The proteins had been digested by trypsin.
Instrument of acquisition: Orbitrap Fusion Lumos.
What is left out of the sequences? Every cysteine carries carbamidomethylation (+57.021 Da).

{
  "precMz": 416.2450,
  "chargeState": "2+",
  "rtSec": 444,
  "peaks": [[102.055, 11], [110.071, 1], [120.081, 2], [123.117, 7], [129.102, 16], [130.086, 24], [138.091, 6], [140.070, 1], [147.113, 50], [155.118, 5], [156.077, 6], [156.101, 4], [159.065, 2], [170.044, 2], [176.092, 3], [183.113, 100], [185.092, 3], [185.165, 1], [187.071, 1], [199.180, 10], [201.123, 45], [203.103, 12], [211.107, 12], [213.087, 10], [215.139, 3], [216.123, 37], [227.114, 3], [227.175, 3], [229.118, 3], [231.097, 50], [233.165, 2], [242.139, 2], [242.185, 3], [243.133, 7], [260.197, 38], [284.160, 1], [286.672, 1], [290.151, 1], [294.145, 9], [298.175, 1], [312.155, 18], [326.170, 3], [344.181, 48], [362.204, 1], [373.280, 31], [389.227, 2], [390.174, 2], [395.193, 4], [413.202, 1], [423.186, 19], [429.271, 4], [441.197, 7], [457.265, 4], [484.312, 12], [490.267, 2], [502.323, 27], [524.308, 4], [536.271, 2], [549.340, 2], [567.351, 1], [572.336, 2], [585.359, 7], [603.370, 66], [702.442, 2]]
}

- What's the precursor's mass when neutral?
  Take the m/z, subtract 1.00728, multiply what remains by 2, and you get 830.475 Da.

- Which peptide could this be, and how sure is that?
  EVTELIK (0.99)

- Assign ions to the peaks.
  {"a1+": 102.055, "y1-H2O+": 129.102, "y1-NH3+": 130.086, "y1+": 147.113, "int(LI-CO)": 199.180, "a2+": 201.123, "int(TE-CO)": 203.103, "b2-H2O+": 211.107, "int(TE-H2O)": 213.087, "int(EL-CO)": 215.139, "int(LI)": 227.175, "b2+": 229.118, "int(TE)": 231.097, "y2-H2O+": 242.185, "int(EL)": 243.133, "y2+": 260.197, "b3-H2O+": 312.155, "int(TEL-H2O)": 326.170, "int(TEL)": 344.181, "y3+": 373.280, "b4-H2O+": 441.197, "int(TELI)": 457.265, "y4-H2O+": 484.312, "y4+": 502.323, "y5-H2O+": 585.359, "y5+": 603.370, "y6+": 702.442}

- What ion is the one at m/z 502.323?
  Ion: y4+. m/z: 502.323. Corresponds to the last 4 residues (ELIK), charge 1+.

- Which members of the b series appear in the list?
  b2.

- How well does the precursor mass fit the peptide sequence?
  Error +0.6 ppm vs. calculated m/z 416.2447.